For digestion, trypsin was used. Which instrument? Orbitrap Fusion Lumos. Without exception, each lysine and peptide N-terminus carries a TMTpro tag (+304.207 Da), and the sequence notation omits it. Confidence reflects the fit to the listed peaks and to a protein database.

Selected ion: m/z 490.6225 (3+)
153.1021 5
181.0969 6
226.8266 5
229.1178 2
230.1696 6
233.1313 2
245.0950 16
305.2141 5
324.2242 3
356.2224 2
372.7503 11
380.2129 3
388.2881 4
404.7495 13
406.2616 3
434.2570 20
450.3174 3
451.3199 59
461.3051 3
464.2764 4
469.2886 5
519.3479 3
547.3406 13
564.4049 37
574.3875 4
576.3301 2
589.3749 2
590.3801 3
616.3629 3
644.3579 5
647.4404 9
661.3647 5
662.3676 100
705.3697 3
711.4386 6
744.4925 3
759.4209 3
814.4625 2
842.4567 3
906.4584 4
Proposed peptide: ELDPM(ox)IK
Probability: 0.50
Other contenders: ELDPM(ox)LK (confidence 0.50)
I/L variants: identical fragment masses.
Matched peaks for the first candidate: 229.1178 (internal-LD) | 245.0950 (internal-PM(ox)) | 305.2141 (cleaved tag) | 324.2242 (y3-CH4SO++) | 356.2224 (y3++) | 372.7503 (y4-CH4SO++) | 404.7495 (y4++) | 406.2616 (a1) | 434.2570 (b1) | 451.3199 (y1) | 469.2886 (p-CH4SO+++) | 519.3479 (a2) | 547.3406 (b2) | 564.4049 (y2) | 644.3579 (b3-H2O) | 647.4404 (y3-CH4SO) | 662.3676 (b3) | 711.4386 (y3) | 744.4925 (y4-CH4SO) | 759.4209 (b4) | 842.4567 (b5-CH4SO) | 906.4584 (b5)